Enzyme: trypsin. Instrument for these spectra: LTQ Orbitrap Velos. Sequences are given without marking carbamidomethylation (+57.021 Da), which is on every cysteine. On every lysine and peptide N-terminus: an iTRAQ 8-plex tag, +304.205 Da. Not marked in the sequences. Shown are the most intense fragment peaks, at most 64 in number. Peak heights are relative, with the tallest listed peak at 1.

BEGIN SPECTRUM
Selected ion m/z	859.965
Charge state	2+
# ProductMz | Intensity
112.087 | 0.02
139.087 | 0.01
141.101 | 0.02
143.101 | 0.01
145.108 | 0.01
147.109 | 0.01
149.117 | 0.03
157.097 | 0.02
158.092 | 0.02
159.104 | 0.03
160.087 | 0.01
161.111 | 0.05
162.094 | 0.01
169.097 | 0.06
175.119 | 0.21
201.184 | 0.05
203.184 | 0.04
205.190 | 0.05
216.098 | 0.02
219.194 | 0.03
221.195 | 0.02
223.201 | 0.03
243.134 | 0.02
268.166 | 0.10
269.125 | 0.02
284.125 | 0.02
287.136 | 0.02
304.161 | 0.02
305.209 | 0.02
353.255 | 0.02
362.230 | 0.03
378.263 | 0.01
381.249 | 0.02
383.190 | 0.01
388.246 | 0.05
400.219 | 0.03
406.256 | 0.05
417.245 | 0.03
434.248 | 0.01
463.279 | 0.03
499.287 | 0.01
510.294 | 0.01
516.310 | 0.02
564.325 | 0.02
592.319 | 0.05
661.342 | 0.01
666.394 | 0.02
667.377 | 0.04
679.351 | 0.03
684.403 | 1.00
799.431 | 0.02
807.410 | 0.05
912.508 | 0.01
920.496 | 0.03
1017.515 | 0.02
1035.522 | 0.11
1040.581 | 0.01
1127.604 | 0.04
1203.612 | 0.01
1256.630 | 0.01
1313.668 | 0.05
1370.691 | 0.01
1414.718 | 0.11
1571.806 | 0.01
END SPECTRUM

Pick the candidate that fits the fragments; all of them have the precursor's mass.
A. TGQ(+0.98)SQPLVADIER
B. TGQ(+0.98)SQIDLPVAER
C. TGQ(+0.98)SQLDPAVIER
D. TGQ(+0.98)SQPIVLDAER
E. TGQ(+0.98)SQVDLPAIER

Candidate C: TGQ(+0.98)SQLDPAVIER.

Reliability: very strong
Assigned peaks:
y(1) 175.119
y(2) 304.161
y(3) 417.245
y(4) 516.310
y(6) 684.403
y(7) 799.431
y(7)++ 400.219
y(8) 912.508
y(9) 1040.581
y(10) 1127.604
y(11) 1256.630
y(12) 1313.668
b(1) 406.256
b(2) 463.279
b(3) 592.319
b(4) 679.351
b(5) 807.410
b(6) 920.496
b(7) 1035.522
b(9) 1203.612
y(1)-NH3 158.092
y(2)-NH3 287.136
y(4)-NH3 499.287
y(6)-H2O 666.394
y(6)-NH3 667.377
b(4)-H2O 661.342
b(7)-H2O 1017.515
a(1) 378.263
a(3) 564.325
int PA-CO 141.101
int PA 169.097
int SQ 216.098
int IE 243.134
int PAV 268.166
int DPA 284.125
int PAVI 381.249
int DPAV 383.190
int PAVIE 510.294
immonium R-NH3 112.087
intact tag 305.209